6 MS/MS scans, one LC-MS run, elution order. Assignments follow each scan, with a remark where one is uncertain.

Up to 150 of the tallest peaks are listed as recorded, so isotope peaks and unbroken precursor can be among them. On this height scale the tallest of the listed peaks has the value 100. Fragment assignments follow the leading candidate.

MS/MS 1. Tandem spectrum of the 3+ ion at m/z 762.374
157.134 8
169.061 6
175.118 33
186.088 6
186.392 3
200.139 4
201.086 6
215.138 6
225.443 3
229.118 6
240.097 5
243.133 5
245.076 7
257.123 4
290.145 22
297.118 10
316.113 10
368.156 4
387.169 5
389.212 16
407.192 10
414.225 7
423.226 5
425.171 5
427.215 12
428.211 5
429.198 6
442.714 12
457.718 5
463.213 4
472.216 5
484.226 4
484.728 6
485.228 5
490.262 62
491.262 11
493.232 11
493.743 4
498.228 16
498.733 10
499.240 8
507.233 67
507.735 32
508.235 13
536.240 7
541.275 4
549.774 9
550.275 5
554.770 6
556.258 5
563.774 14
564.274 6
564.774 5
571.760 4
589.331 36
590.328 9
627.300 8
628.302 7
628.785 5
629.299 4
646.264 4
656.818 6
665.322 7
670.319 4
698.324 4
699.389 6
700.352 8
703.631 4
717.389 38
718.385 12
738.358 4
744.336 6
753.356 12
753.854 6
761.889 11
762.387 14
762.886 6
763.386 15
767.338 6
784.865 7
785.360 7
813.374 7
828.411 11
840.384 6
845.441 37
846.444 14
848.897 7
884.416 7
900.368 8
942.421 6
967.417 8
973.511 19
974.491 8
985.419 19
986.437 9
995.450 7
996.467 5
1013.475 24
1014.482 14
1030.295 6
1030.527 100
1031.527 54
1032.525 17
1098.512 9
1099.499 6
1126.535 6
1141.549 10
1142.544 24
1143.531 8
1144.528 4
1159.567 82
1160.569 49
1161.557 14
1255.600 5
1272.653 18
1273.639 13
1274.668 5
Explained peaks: 175.118: y_1 +R | 290.145: y_2 +D | 389.212: y_3 +V | 490.262: y_4 +T | 589.331: y_5 +V | 717.389: y_6 +Q | 845.441: y_7 +Q | 423.226: y_7++ | 973.511: y_8 +Q | 1030.527: y_9 +G | 1159.567: y_10 +E | 1272.653: y_11 +I | 387.169: b_3 +M(+15.99)KE(-18.01) | 484.226: b_4 +P | 813.374: b_7 +TLD | 407.192: b_7++ | 942.421: b_8 +E | 507.233: b_9++ +A | 1126.535: b_10 +I | 563.774: b_10++ | 1255.600: b_11 +E | 784.865: b_14++ +GQQ | 848.897: b_15++ +Q | 700.352: y_6-NH3 | 828.411: y_7-NH3 | 414.225: y_7-H2O++ | 1141.549: y_10-H2O | 1142.544: y_10-NH3 | 995.450: b_9-H2O | 498.228: b_9-H2O++ | 554.770: b_10-H2O++ | 840.384: b_15-NH3++ | 186.088: internal GQ | 201.086: internal EA | 215.138: internal TL | 229.118: internal LD | 243.133: internal IE | 245.076: internal DE | 257.123: internal QQ | 316.113: internal DEA | 427.215: internal PTLD | 428.211: internal IEGQ | 429.198: internal LDEA | 556.258: internal PTLDE | 627.300: internal PTLDEA | 491.262: y_4 iso1 | 498.733: b_9-H2O++ iso1 | 507.735: b_9++ iso1 | 508.235: b_9++ iso2 | 564.274: b_10++ iso1 | 564.774: b_10++ iso2 | 628.302: internal PTLDEA iso1 | 629.299: internal PTLDEA iso2 | 785.360: b_14++ iso1 | 846.444: y_7 iso1 | 1031.527: y_9 iso1 | 1032.525: y_9 iso2 | 1160.569: y_10 iso1
Top hit: M(+15.99)KE(-18.01)PTLDEAIEGQQQVTVDR 40%; else M(+15.99)KEPTLD(-18.01)EAIEGQQQVTVDR 30%; else M(+15.99)KEPT(-18.01)LDEAIEGQQQVTVDR 20%

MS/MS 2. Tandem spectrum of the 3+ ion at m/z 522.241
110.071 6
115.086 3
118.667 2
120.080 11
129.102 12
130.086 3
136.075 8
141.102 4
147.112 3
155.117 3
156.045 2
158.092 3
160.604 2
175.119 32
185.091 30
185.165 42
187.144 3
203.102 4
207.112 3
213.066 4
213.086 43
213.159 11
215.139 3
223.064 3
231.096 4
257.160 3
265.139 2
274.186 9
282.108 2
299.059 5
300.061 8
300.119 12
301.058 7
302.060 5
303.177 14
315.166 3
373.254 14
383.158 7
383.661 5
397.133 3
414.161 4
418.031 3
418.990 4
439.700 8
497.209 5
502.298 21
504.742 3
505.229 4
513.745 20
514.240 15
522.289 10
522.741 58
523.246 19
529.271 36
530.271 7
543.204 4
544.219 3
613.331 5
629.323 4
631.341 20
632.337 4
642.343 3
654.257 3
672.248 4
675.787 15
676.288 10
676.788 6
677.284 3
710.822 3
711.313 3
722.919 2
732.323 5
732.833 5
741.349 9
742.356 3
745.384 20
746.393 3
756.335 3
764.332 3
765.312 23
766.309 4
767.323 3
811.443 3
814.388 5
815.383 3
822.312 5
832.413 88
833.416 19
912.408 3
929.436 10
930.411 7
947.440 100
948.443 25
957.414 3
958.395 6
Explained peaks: 175.119: y_1 +R | 303.177: y_2 +Q | 529.271: y_4 +PE | 265.139: y_4++ | 765.312: y_6 +PD(+23.96) | 383.158: y_6++ | 439.700: y_7++ +L | 497.209: y_8++ +D | 213.159: b_2 +VL | 158.092: y_1-NH3 | 185.165: a_2 | 383.661: y_6++ iso1 | 530.271: y_4 iso1 | 766.309: y_6 iso1
Top hit: VLTEEDLPDPEQR, carrying an aluminium ion in place of three protons (+23.958 Da) at an undetermined site 90%

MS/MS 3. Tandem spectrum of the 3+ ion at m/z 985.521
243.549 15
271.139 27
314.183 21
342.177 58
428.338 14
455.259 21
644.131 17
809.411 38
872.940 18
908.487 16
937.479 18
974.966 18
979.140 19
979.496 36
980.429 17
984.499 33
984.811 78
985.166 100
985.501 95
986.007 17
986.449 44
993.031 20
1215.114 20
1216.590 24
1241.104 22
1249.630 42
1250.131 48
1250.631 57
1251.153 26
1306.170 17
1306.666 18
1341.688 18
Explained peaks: 809.411: y_7 | 908.487: y_8 +V | 1216.590: y_11 +NGH | 993.031: y_19++ | 1249.630: y_24++ | 1306.170: y_25++ +I | 1341.688: y_26++ +A | 271.139: b_4 | 342.177: b_5 +A | 455.259: b_6 +I | 1241.104: y_24-NH3++ | 314.183: a_5 | 1250.131: y_24++ iso1 | 1250.631: y_24++ iso2 | 1306.666: y_25++ iso1
Top hit: GAAAAIAENQALKAGLNTANGHVTYEAVAR selected as M+2 60%

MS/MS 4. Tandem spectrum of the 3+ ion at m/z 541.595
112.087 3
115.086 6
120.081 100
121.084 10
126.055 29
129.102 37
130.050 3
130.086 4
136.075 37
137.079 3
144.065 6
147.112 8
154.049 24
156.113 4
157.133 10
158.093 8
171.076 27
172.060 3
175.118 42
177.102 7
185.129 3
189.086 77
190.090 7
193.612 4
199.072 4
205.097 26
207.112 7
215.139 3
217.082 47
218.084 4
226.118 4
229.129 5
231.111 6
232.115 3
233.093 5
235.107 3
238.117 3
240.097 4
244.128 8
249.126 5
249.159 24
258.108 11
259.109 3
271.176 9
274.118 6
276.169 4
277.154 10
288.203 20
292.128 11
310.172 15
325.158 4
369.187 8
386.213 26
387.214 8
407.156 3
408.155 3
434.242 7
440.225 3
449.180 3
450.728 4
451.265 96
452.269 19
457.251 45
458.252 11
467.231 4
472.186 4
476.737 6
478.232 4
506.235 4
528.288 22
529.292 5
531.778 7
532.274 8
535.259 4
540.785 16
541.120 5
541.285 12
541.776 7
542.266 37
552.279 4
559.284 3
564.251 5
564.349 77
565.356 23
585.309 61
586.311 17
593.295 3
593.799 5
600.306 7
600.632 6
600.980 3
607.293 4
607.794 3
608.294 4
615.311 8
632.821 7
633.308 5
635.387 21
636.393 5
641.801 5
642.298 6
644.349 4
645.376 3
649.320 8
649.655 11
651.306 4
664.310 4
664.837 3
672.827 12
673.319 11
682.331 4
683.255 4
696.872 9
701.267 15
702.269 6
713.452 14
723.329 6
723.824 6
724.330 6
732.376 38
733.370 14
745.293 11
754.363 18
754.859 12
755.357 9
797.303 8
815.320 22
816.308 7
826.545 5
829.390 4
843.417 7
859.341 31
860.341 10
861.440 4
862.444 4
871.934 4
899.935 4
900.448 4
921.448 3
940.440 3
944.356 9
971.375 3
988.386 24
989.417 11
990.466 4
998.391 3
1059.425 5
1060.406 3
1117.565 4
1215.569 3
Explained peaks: 175.118: y_1 +R | 288.203: y_2 +I | 451.265: y_3 +Y | 564.349: y_4 +I | 635.387: y_5 +A | 277.154: b_2 +IY | 745.293: b_6 | 859.341: b_7 +N | 988.386: b_8 +E | 1059.425: b_9 +A | 158.093: y_1-NH3 | 271.176: y_2-NH3 | 434.242: y_3-NH3 | 861.440: y_7-NH3 | 249.159: a_2 | 112.087: Imm-R-NH3 | 136.075: Imm-Y | 137.079: Imm-Y iso1 | 452.269: y_3 iso1 | 565.356: y_4 iso1 | 636.393: y_5 iso1 | 860.341: b_7 iso1 | 862.444: y_7-NH3 iso1
Top hit: IYDTVENEAIYIR with an aluminium ion in place of three protons (+23.958 Da); the site is not settled 90%

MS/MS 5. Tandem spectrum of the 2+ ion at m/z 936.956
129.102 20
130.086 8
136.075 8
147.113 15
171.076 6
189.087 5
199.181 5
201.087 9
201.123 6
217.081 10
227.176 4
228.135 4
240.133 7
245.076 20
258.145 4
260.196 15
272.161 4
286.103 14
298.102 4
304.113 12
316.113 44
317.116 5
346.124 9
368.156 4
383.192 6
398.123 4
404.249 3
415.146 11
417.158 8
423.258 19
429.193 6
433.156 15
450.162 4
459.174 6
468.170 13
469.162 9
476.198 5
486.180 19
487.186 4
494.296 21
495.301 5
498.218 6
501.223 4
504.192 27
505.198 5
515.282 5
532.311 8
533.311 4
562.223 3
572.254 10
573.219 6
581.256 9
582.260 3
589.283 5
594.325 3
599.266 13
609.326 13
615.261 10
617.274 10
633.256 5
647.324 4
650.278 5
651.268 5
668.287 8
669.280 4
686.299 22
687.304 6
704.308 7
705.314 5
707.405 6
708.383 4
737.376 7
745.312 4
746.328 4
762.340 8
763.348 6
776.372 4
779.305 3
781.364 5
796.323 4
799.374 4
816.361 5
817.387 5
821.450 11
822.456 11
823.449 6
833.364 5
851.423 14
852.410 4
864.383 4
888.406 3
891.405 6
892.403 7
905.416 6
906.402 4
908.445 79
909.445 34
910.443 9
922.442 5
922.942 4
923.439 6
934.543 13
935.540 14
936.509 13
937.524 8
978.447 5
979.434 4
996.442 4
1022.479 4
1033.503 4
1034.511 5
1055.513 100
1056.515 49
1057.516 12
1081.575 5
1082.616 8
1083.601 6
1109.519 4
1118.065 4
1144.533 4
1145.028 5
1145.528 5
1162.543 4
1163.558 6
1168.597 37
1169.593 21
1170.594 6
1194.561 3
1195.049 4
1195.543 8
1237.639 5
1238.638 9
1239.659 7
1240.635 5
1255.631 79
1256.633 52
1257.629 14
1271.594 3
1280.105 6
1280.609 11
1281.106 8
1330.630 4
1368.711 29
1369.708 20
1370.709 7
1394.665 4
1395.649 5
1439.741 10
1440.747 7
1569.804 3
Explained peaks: 147.113: y_1 +K | 260.196: y_2 +L | 423.258: y_3 +Y | 494.296: y_4 +A | 609.326: y_5 +D | 737.376: y_6 +Q | 851.423: y_7 +N | 908.445: y_8 +G | 1055.513: y_9 +F | 1168.597: y_10 +L | 1255.631: y_11 +S | 1368.711: y_12 +L | 1439.741: y_13 +A | 189.087: b_2 +ST | 304.113: b_3 +D | 433.156: b_4 +E | 504.192: b_5 +A | 617.274: b_6 +L | 704.308: b_7 +S | 817.387: b_8 +L | 129.102: y_1-H2O | 130.086: y_1-NH3 | 171.076: b_2-H2O | 286.103: b_3-H2O | 415.146: b_4-H2O | 486.180: b_5-H2O | 599.266: b_6-H2O | 686.299: b_7-H2O | 799.374: b_8-H2O | 476.198: a_5 | 589.283: a_6 | 201.087: internal EA | 201.123: internal LS | 217.081: internal TD | 245.076: internal DE | 272.161: internal ALS | 298.102: internal DEA-H2O | 316.113: internal DEA | 346.124: internal TDE | 417.158: internal TDEA | 136.075: Imm-Y | 317.116: internal DEA iso1 | 487.186: b_5-H2O iso1 | 495.301: y_4 iso1 | 505.198: b_5 iso1 | 687.304: b_7-H2O iso1 | 705.314: b_7 iso1 | 909.445: y_8 iso1 | 910.443: y_8 iso2 | 1056.515: y_9 iso1 | 1057.516: y_9 iso2 | 1169.593: y_10 iso1 | 1170.594: y_10 iso2 | 1256.633: y_11 iso1 | 1257.629: y_11 iso2 | 1369.708: y_12 iso1 | 1370.709: y_12 iso2 | 1440.747: y_13 iso1
Top hit: STDEALSLFGNQDAYLK selected as M+1 99%
PTMs: none
Residues whose order the peaks leave open: S1-T2

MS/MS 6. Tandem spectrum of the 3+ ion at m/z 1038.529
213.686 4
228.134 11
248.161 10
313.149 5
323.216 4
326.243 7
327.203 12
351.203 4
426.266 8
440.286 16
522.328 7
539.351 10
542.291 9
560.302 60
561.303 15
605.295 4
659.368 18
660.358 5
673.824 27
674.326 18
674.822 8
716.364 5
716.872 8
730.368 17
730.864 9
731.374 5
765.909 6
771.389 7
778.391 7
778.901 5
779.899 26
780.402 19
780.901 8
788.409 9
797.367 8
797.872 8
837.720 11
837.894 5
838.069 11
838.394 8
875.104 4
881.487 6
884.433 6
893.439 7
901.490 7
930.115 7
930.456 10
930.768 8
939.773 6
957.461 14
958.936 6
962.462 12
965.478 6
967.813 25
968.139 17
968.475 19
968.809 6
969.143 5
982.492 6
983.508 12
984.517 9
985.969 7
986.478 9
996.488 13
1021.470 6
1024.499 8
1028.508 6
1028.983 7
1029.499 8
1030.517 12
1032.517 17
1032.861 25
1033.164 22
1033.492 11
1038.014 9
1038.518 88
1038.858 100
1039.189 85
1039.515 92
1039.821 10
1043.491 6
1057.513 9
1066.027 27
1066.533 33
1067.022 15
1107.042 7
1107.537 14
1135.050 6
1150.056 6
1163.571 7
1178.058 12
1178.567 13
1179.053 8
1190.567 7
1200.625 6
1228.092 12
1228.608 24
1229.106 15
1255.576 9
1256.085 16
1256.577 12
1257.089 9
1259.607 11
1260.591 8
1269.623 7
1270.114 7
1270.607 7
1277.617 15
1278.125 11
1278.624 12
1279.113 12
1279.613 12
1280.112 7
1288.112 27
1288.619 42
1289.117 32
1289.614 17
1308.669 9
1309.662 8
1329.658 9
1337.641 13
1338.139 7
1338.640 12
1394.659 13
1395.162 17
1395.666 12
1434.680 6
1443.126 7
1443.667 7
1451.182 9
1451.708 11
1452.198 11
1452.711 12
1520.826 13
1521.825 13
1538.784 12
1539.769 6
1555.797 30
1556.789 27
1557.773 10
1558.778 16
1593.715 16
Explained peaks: 248.161: y_2 +TK | 560.302: y_5 +PSQ | 659.368: y_6 +V | 788.409: y_7 +E | 901.490: y_8 +I | 1030.517: y_9 +E | 1200.625: y_11 +GI | 1329.658: y_12 +E | 1555.797: y_14 +PE | 778.391: y_14++ | 1066.027: y_19++ | 1178.058: y_21++ +SH | 1259.607: y_22++ +Y | 1288.112: y_23++ +G | 1337.641: y_24++ +V | 1394.659: y_25++ +N | 930.115: y_25+++ | 1451.182: y_26++ +L | 326.243: b_3 +LVL | 440.286: b_4 +N | 539.351: b_5 +V | 983.508: b_9 | 673.824: b_12++ +PVE(+37.95) | 730.368: b_13++ +I | 1558.778: b_14 +V | 779.899: b_14++ | 957.461: b_17++ +PEE | 985.969: b_18++ +G | 1107.042: b_20++ +IE | 1163.571: b_21++ +I | 1228.092: b_22++ +E | 1277.617: b_23++ +V | 542.291: y_5-H2O | 771.389: y_7-NH3 | 1538.784: y_14-NH3 | 1057.513: y_19-NH3++ | 522.328: b_5-NH3 | 884.433: b_16-NH3++ | 1032.517: prec-H2O+++ | 1038.518: prec+++ | 228.134: internal LN | 313.149: internal PSQ | 327.203: internal VLN | 426.266: internal VLNV | 561.303: y_5 iso1 | 674.326: b_12++ iso1 | 730.864: b_13++ iso1 | 780.402: b_14++ iso1 | 780.901: b_14++ iso2 | 930.456: y_25+++ iso1 | 984.517: b_9 iso1 | 986.478: b_18++ iso1 | 1038.858: prec+++ iso1 | 1039.189: prec+++ iso2 | 1039.515: prec+++ iso3 | 1066.533: y_19++ iso1 | 1107.537: b_20++ iso1 | 1178.567: y_21++ iso1 | 1278.125: b_23++ iso1 | 1278.624: b_23++ iso2 | 1288.619: y_23++ iso1 | 1289.117: y_23++ iso2 | 1289.614: y_23++ iso3 | 1338.139: y_24++ iso1 | 1338.640: y_24++ iso2 | 1395.162: y_25++ iso1 | 1395.666: y_25++ iso2 | 1556.789: y_14 iso1
Top hit: LVLNVGYSHPVEIVPEEGIEIEVPSQTK with a calcium ion in place of two protons (+37.947 Da); the site is not settled 90%

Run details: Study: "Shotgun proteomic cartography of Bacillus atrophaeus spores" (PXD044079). Origin (species): Bacillus atrophaeus ATCC 9372. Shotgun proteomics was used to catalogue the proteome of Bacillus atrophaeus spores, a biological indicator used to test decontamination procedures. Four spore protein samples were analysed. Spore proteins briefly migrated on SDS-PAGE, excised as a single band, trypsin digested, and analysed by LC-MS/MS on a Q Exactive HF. Experimental condition: strain: ATCC 9372; material: spores; extract: SDS-PAGE single band, trypsin digest. Proteins were cut into peptides with trypsin. The instrument was Q Exactive HF.